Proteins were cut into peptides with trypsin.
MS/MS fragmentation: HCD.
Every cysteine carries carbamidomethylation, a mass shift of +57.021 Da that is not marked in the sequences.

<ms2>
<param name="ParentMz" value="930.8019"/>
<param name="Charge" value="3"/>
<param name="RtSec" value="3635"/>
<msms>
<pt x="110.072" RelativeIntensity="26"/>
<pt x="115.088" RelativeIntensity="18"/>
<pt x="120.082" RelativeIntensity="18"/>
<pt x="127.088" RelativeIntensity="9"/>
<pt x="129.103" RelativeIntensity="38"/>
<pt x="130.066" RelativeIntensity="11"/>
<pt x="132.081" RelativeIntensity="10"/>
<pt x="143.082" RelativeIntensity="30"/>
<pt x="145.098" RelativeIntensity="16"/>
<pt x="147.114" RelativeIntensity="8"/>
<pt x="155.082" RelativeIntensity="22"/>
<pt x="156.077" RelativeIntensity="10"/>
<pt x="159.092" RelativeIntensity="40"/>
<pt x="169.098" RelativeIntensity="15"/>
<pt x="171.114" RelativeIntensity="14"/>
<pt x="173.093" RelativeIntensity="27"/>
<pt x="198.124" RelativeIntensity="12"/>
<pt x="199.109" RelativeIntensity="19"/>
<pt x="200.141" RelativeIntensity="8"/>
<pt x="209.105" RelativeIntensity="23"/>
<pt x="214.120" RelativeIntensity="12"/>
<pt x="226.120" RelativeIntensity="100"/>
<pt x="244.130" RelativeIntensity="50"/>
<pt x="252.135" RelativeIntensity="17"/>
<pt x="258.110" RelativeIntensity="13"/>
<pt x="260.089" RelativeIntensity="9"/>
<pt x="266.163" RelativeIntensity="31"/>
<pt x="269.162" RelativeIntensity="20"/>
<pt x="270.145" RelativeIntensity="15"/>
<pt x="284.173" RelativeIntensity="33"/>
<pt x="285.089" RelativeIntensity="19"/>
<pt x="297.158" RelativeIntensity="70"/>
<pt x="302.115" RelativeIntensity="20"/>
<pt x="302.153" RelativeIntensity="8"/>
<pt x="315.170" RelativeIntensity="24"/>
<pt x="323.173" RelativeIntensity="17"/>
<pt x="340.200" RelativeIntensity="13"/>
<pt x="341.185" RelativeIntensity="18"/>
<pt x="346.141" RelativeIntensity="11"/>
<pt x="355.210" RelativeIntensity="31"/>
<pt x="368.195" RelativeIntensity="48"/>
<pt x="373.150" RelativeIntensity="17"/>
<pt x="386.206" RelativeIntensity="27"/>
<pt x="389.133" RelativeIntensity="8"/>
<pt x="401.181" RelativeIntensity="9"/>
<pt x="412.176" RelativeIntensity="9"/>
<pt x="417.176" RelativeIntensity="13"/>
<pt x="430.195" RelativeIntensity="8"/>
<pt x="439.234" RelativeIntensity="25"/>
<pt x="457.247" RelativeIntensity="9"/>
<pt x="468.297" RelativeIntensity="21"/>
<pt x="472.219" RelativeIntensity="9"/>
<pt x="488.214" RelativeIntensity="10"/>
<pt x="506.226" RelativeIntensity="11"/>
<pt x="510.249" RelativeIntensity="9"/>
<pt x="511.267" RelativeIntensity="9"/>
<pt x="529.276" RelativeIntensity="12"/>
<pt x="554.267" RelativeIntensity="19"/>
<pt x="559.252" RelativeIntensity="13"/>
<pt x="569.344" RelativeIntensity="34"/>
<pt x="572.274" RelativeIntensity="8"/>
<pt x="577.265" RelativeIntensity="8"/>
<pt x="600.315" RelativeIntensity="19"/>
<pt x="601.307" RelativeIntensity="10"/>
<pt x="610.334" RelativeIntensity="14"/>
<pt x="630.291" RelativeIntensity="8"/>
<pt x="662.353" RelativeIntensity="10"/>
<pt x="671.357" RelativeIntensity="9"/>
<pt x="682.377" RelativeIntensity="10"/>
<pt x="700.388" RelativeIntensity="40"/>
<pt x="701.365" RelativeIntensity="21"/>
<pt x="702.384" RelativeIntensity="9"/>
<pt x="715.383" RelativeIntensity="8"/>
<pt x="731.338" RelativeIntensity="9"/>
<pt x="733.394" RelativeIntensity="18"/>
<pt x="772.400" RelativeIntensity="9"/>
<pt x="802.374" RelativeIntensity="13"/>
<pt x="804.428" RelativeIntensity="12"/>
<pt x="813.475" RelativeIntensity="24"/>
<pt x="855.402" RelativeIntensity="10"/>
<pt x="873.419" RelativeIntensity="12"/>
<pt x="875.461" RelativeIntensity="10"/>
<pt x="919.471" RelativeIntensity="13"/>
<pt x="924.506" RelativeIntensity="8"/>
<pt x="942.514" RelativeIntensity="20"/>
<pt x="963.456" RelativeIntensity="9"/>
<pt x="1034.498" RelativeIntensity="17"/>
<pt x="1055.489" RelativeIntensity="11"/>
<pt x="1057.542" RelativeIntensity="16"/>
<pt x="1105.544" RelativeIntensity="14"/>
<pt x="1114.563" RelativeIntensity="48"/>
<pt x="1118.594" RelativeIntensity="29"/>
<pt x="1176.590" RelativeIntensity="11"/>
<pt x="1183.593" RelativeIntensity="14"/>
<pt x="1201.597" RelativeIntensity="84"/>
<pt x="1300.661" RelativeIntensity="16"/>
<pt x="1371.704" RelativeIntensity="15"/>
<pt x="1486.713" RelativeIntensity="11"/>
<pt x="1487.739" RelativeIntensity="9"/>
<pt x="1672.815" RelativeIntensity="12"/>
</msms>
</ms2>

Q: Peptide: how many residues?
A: The peptide has 27 residues.

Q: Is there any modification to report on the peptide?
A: No modifications to list.

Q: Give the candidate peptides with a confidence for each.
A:
#1 AATAAADFTAKVWDAVSGDELMTLAHK (very strong)

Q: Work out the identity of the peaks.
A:
147.114  y1
284.173  y2
355.210  y3
468.297  y4
569.344  y5
700.388  y6
813.475  y7
942.514  y8
1057.542  y9
529.276  y9++
1114.563  y10
1201.597  y11
601.307  y11++
1300.661  y12
1371.704  y13
1486.713  y14
1672.815  y15
143.082  b2
244.130  b3
315.170  b4
386.206  b5
457.247  b6
572.274  b7
1118.594  b12
129.103  y1-H2O
266.163  y2-H2O
682.377  y6-H2O
924.506  y8-H2O
1183.593  y11-H2O
226.120  b3-H2O
297.158  b4-H2O
368.195  b5-H2O
439.234  b6-H2O
554.267  b7-H2O
802.374  b9-H2O
873.419  b10-H2O
115.088  a2
145.098  internal AT-CO
155.082  internal AT-H2O
171.114  internal AV
173.093  internal AT
200.141  internal AK
209.105  internal AH
214.120  internal AAA
258.110  internal AAD
260.089  internal SGD
302.115  internal WD
389.133  internal SGDE
472.219  internal VWDA
110.072  imm(H)
120.082  imm(F)
159.092  imm(W)